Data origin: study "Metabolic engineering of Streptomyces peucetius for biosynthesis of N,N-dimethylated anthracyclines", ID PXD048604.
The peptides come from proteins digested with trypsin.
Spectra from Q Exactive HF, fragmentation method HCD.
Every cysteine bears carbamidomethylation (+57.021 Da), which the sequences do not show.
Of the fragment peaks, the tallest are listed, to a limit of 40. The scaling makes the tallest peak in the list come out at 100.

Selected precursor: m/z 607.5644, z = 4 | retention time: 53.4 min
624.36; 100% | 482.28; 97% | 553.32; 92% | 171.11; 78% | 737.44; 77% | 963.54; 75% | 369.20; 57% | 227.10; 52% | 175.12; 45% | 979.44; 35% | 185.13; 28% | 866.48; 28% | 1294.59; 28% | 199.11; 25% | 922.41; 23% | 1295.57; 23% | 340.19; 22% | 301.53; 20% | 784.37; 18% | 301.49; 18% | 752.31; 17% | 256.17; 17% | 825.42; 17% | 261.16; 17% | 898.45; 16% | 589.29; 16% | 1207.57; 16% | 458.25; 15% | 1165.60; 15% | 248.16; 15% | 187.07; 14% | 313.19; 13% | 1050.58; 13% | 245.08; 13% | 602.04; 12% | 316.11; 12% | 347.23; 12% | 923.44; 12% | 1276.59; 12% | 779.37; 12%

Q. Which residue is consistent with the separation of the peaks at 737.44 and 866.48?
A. They sit 129.04 apart, and that matches glutamate (E) (residue mass 129.04).

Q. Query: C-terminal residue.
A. The residue is arginine (R).

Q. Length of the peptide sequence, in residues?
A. Residue count: 24.

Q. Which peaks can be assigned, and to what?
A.
175.12: y1
369.20: y3
482.28: y4
553.32: y5
624.36: y6
737.44: y7
866.48: y8
963.54: y9
1050.58: y10
1165.60: y11
171.11: b2
979.44: b10
185.13: internal LA
187.07: internal AD
199.11: internal PE-CO
227.10: internal PE
245.08: internal DE
256.17: internal LAA
313.19: internal AAIG
316.11: internal ADE
340.19: internal PEL

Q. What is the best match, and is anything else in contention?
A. AVADELAHDGLGLDSPELAAIGHR - 99%

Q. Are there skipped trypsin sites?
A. No missed cleavages.

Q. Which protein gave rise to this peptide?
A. Acetate kinase (ackA, A0ABY6IBV2), residues 71 to 94.

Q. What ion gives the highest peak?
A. That's y6 at m/z 624.36, in other words the last 6 residues (AAIGHR), charge 1+.

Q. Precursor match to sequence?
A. Compared with the calculated m/z (607.5620), the error amounts to +3.9 ppm.